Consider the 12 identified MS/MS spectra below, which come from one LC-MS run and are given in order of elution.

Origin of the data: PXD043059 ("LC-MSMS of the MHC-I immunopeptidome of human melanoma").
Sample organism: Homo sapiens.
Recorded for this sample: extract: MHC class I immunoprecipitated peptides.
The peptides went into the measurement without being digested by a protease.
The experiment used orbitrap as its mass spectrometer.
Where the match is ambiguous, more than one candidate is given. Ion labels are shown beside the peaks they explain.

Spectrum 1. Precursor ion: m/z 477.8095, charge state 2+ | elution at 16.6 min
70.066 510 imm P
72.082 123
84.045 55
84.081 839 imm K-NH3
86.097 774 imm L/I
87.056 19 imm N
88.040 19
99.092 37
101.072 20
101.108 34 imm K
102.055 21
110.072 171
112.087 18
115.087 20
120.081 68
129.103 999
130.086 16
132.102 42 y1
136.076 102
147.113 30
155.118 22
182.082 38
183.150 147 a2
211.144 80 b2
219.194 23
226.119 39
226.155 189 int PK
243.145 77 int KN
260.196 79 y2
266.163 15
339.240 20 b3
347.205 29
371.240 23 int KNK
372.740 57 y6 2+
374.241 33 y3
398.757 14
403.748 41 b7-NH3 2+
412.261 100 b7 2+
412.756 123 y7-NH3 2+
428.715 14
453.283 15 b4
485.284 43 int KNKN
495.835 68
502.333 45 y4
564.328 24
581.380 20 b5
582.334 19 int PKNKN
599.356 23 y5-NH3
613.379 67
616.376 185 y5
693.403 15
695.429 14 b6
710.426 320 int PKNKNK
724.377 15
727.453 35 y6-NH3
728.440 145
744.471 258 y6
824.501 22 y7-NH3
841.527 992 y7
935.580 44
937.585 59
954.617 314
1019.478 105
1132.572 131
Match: LPKNKNKI
Confidence: high
Elemental formula: C43H79N13O11
Error: +2.4 ppm
Intensity explained: 64%
Order not fixed by the main ion series: none

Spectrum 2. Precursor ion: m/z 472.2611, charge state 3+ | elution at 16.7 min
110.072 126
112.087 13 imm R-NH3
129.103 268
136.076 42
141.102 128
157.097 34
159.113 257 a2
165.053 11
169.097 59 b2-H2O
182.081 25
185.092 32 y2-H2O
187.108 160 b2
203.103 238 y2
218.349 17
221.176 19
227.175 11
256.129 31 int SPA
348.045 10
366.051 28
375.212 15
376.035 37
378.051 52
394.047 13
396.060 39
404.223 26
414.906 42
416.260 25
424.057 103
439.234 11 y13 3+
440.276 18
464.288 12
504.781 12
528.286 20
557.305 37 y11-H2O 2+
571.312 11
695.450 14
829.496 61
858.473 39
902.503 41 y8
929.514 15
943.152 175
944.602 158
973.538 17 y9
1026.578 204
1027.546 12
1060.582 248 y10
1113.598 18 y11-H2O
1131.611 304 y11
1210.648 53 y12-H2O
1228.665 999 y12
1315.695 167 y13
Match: VSPASAGKRKTEPS
Confidence: high
Elemental formula: C59H103N19O21
Error: +2.7 ppm
Intensity explained: 60%
Order not fixed by the main ion series: G7-E12, P13-S14

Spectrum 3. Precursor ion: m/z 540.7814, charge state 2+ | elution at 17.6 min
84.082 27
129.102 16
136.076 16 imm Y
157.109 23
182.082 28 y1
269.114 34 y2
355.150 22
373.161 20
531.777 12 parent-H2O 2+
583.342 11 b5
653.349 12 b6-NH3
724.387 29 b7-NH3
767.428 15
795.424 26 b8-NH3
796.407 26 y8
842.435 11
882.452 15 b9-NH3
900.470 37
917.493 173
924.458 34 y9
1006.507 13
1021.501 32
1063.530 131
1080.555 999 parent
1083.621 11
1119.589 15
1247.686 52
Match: RQAARSAASY
Confidence: fairly high
Elemental formula: C44H73N17O15
Error: +1.0 ppm
Intensity explained: 68%
Order not fixed by the main ion series: A3-R5, S6-A8

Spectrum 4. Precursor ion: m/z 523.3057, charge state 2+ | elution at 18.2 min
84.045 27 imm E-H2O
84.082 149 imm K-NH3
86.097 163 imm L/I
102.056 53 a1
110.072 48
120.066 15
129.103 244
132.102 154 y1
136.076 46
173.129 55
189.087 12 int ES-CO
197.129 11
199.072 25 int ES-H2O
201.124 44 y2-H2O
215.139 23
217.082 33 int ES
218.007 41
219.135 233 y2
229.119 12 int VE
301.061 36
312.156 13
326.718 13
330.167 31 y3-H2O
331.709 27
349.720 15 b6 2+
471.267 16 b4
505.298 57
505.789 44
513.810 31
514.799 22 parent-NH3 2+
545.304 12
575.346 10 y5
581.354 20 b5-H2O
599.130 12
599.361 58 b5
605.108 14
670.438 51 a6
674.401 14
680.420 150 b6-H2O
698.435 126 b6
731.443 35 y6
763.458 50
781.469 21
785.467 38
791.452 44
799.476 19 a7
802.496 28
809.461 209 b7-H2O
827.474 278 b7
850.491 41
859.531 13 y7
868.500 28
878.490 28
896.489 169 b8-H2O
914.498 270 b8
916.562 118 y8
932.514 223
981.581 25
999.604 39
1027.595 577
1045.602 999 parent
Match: EGKRKVESL
Confidence: high
Elemental formula: C44H80N14O15
Error: +3.9 ppm
Intensity explained: 65%
Order not fixed by the main ion series: none

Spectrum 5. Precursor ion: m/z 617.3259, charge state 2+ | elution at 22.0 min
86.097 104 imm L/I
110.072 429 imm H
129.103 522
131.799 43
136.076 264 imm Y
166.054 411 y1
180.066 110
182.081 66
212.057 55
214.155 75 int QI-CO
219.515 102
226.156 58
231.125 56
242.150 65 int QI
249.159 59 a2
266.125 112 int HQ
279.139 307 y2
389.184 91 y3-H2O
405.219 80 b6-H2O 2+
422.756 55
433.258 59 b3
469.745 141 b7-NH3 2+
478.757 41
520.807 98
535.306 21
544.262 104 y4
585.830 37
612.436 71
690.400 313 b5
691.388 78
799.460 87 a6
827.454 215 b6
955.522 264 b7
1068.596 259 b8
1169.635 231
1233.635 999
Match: YLREKHQIM(ox)
Confidence: high
Elemental formula: C54H88N16O15S
Error: +3.0 ppm
Intensity explained: 57%
Order not fixed by the main ion series: Y1-R3, E4-K5

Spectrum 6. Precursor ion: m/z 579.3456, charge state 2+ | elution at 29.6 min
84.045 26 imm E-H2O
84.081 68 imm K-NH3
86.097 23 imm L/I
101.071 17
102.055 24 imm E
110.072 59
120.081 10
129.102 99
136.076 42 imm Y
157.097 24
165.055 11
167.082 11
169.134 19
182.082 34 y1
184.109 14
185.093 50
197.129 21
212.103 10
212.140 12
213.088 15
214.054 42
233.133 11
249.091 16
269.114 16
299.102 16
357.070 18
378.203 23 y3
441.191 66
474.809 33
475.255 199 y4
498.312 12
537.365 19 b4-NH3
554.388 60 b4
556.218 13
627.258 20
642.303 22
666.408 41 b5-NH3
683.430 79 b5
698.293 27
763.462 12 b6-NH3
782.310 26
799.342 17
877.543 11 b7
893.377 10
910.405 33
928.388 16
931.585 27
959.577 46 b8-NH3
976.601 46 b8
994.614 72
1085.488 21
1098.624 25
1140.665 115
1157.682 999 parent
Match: RIRKEPPVY
Confidence: high
Elemental formula: C53H88N16O13
Error: +4.3 ppm
Intensity explained: 63%
Order not fixed by the main ion series: R1-K4

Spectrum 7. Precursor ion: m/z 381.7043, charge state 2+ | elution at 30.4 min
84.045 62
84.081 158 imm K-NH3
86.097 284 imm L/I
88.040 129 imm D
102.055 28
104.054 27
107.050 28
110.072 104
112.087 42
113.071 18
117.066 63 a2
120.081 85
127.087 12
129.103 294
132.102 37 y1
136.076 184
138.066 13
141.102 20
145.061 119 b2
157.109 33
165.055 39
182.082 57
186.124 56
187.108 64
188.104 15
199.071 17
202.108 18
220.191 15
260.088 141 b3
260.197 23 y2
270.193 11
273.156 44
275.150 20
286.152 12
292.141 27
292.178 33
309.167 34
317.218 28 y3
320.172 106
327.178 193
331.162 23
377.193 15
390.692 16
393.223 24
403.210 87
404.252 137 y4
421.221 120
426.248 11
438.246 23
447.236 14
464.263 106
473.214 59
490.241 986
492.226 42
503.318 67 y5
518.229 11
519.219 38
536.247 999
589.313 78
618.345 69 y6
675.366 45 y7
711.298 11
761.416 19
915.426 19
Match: SGDVSGKL
Confidence: high
Elemental formula: C31H55N9O13
Error: +2.8 ppm
Intensity explained: 23%
Order not fixed by the main ion series: none

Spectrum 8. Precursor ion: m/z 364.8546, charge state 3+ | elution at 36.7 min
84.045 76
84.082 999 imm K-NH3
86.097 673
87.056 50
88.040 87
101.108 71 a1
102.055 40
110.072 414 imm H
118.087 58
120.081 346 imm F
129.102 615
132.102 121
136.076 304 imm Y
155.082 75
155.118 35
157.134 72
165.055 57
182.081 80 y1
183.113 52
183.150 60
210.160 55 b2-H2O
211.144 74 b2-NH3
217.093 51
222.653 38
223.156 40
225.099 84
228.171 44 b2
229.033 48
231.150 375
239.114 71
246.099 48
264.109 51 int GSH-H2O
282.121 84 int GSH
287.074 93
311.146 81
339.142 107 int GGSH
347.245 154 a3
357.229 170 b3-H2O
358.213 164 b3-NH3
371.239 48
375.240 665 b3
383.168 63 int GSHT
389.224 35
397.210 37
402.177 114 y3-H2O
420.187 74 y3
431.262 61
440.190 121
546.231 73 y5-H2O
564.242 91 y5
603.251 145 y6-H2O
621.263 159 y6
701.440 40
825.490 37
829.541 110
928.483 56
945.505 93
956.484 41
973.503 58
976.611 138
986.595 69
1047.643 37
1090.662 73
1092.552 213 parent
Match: KVFPGGSHTY
Confidence: high
Elemental formula: C51H73N13O14
Error: +1.8 ppm
Intensity explained: 54%
Order not fixed by the main ion series: K1-V2, G6-S7, H8-T9

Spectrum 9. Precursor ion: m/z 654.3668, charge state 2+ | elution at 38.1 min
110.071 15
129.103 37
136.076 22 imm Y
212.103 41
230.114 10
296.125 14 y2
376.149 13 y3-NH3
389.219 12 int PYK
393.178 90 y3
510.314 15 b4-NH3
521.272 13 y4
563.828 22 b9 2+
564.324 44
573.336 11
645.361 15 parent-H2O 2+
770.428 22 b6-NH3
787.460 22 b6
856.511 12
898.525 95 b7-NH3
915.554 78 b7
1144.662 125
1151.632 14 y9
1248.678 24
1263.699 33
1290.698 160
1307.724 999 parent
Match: RTRIPYKPNY
Confidence: high
Elemental formula: C60H94N18O15
Error: +3.4 ppm
Intensity explained: 74%
Order not fixed by the main ion series: T2-Y6

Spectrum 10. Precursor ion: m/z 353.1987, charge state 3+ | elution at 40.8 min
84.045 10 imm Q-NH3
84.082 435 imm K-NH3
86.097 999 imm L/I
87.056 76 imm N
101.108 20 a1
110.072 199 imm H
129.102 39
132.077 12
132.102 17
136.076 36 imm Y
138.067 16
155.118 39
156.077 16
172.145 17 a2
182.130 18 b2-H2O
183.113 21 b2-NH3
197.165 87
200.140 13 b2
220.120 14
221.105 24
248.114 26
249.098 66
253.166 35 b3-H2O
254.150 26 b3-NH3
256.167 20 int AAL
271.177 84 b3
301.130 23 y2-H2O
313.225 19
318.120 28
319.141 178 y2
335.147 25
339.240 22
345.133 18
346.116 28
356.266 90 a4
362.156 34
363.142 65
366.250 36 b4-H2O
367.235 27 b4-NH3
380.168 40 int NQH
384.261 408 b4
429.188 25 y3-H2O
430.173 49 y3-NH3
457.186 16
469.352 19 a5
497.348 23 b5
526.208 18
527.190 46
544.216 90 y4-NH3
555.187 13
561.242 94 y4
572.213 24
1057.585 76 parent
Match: KAALLNQHY
Confidence: high
Elemental formula: C48H76N14O13
Error: +2.5 ppm
Intensity explained: 82%
Order not fixed by the main ion series: K1-A2, N6-Q7, H8-Y9

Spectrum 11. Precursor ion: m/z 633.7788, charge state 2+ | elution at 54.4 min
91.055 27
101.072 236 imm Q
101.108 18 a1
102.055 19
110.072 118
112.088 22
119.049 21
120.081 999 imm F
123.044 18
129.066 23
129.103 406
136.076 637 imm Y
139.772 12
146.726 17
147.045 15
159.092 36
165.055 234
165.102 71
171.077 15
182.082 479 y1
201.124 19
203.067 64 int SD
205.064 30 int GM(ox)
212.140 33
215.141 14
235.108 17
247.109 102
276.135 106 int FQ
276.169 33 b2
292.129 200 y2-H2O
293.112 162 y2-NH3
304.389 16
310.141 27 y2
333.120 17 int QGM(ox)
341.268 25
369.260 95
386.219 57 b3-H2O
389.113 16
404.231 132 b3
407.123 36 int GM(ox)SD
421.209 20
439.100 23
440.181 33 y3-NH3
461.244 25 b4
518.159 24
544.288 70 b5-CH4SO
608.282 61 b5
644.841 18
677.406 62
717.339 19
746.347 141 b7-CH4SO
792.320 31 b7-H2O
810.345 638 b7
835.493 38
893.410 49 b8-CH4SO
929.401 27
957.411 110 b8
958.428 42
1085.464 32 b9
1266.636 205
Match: KFQGM(ox)SDFQY
Confidence: high
Elemental formula: C57H79N13O18S
Error: +3.4 ppm
Intensity explained: 70%
Order not fixed by the main ion series: K1-F2, S6-D7

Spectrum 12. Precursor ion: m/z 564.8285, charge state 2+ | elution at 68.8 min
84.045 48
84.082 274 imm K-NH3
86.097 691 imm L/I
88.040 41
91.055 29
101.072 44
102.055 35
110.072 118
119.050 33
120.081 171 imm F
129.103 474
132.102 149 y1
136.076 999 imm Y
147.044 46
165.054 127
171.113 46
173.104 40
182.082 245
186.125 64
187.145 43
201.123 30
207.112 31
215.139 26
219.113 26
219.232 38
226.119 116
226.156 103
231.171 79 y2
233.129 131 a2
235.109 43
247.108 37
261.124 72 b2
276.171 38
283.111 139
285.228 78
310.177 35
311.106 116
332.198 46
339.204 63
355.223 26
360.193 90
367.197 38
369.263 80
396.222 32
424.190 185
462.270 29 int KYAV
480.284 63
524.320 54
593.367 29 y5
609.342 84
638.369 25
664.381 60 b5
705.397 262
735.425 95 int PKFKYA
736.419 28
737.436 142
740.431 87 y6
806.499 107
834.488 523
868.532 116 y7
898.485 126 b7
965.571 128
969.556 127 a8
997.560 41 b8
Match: YPKFKYAVL
Confidence: high
Elemental formula: C58H85N11O12
Error: +4.0 ppm
Intensity explained: 43%
Order not fixed by the main ion series: Y1-P2, Y6-A7